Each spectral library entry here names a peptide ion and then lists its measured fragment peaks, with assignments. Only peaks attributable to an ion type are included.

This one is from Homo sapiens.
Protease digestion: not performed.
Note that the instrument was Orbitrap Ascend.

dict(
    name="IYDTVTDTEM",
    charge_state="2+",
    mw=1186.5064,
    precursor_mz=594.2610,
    peaks=[(150.059, 100, "y_1"), (261.091, 69, "y_2-H2O"), (249.160, 55, "a_2"), (136.076, 50, "imm. Y"), (362.135, 36, "y_3-H2O"), (493.229, 36, "b_4"), (574.288, 27, "b_5-H2O"), (475.220, 24, "b_4-H2O"), (592.297, 23, "b_5"), (300.119, 23, "int(TDT-H2O)"), (380.148, 22, "y_3"), (392.182, 20, "b_3"), (417.197, 19, "int(DTVT)"), (277.155, 19, "b_2"), (318.130, 18, "int(TDT)"), (891.410, 18, "b_8-H2O"), (564.303, 15, "a_5"), (447.173, 14, "int(TDTE)"), (279.101, 13, "y_2")]
)
Estimated confidence: 99%

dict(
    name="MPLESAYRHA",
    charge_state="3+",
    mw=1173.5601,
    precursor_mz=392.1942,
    peaks=[(833.391, 100, "y_7"), (1043.524, 85, "y_9"), (704.349, 74, "y_6"), (946.474, 73, "y_8"), (183.149, 59, "int(PL-CO)"), (815.379, 31, "y_7-H2O"), (617.315, 17, "y_5"), (211.144, 17, "int(PL)"), (546.278, 14, "y_4"), (136.076, 14, "imm. Y"), (215.139, 13, "int(LE-CO)"), (110.071, 11, "imm. H"), (227.115, 9, "y_2"), (417.199, 8, "y_7++"), (478.242, 7, "int(SAYR)"), (352.678, 7, "y_6++"), (243.134, 6, "int(LE)"), (340.187, 6, "int(PLE)"), (383.216, 5, "y_3"), (816.371, 3, "y_7-NH3")]
)
Estimated confidence: 99%

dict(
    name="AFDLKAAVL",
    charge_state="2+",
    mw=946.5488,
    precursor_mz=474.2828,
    peaks=[(120.081, 100, "imm. F"), (191.118, 35, "a_2"), (717.391, 25, "b_7"), (729.452, 19, "y_7"), (334.141, 13, "b_3"), (816.461, 11, "b_8"), (614.424, 8, "y_6"), (132.102, 8, "y_1"), (646.357, 5, "b_6"), (428.253, 5, "int(DLKA)"), (219.114, 4, "b_2"), (242.150, 4, "int(AAV)"), (350.191, 4, "b_7-H2O++"), (501.340, 3, "y_5")]
)
Estimated confidence: 99%

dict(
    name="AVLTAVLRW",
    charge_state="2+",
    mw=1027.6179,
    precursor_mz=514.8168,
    peaks=[(745.436, 100, "y_6"), (858.520, 86, "y_7"), (644.388, 63, "y_5"), (143.118, 38, "a_2"), (573.350, 30, "y_4"), (171.113, 16, "b_2"), (205.098, 10, "y_1"), (840.511, 10, "y_7-H2O"), (474.283, 9, "y_3"), (361.198, 8, "y_2"), (215.139, 8, "int(LT)"), (420.758, 7, "y_7-H2O++"), (284.198, 7, "b_3"), (187.145, 7, "int(LT-CO)"), (824.535, 7, "b_8"), (505.813, 5, "precursor-H2O++"), (470.292, 4, "y_8-H2O++"), (385.244, 4, "b_4"), (159.092, 4, "imm. W"), (438.269, 4, "b_5-H2O"), (367.238, 3, "b_4-H2O")]
)
Estimated confidence: 99%

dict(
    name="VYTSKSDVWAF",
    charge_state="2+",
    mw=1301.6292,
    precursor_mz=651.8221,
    peaks=[(136.076, 100, "imm. Y"), (235.144, 81, "a_2"), (166.086, 76, "y_1"), (880.441, 75, "b_8"), (120.081, 73, "imm. F"), (1040.505, 68, "y_9"), (159.092, 58, "imm. W"), (1066.523, 54, "b_9"), (1137.559, 49, "b_10"), (237.123, 47, "y_2"), (862.434, 26, "b_8-H2O"), (263.139, 23, "b_2"), (781.376, 15, "b_7"), (1048.506, 12, "b_9-H2O"), (258.124, 10, "int(WA)"), (939.460, 9, "y_8"), (560.277, 9, "b_10-H2O++"), (1203.575, 8, "y_10")]
)
Estimated confidence: 99%

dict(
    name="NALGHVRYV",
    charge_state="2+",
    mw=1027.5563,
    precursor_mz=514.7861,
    peaks=[(1028.564, 100, "precursor"), (730.400, 89, "y_6"), (843.484, 76, "y_7"), (136.076, 33, "imm. Y"), (673.379, 28, "y_5"), (914.524, 18, "y_8"), (536.321, 14, "y_4"), (158.093, 14, "a_2"), (299.172, 12, "b_3"), (437.251, 9, "y_3"), (186.088, 9, "b_2"), (374.714, 5, "b_7++"), (110.071, 4, "imm. H"), (748.423, 3, "b_7"), (493.248, 3, "b_5")]
)
Estimated confidence: 99%